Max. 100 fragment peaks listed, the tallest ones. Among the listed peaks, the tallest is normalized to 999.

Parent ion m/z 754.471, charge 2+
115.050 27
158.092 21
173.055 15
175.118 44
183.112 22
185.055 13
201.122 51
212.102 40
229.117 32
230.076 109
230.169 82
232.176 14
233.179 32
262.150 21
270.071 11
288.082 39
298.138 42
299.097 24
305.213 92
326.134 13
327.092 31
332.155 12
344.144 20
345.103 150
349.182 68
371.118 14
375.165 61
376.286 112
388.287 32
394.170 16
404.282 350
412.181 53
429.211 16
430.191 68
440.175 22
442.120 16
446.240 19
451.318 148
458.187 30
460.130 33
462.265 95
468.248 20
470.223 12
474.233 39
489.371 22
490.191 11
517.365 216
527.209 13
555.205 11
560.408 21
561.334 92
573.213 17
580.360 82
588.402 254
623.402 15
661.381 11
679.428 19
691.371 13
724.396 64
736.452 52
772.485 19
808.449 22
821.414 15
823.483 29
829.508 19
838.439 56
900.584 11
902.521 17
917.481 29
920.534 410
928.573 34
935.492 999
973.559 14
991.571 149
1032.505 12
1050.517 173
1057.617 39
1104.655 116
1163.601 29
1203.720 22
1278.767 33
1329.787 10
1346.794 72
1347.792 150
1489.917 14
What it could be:
  [TMTpro]-VIAPSGVEK[TMTpro] | very high
Modified residues: a TMTpro tag on the N-terminus and a TMTpro tag on K9
Calculated mass: 1506.9267 Da
Bond coverage: 8 of 8
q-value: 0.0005
Species: Mus musculus
Neutral mass: 1506.927 Da
Peptide ends: one end was not made by the enzyme
Order not fixed by the main ion series: none
Marked peaks:
y6	920.534
b1	404.282
b3	588.402
b2	517.365
y7	991.571
y1	451.318
y8	1104.655
a1	376.286
cleaved tag	305.213
y2	580.360
y4	736.452
b8	1057.617
b7	928.573
y5	823.483
a2	489.371
a3	560.408
y3	679.428
b6	829.508
b5	772.485
y6-H2O	902.521
y7-H2O	973.559
internal PSGVE	470.223
a7	900.584

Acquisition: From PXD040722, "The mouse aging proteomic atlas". In terms of species, the sample is from Mus musculus. The sample: strain: C57BL/6J; genotype: wild type; mixed in run: ages 6, 15, 24 and 30 months. The sample was digested using trypsin. The instrument was Orbitrap Fusion Lumos.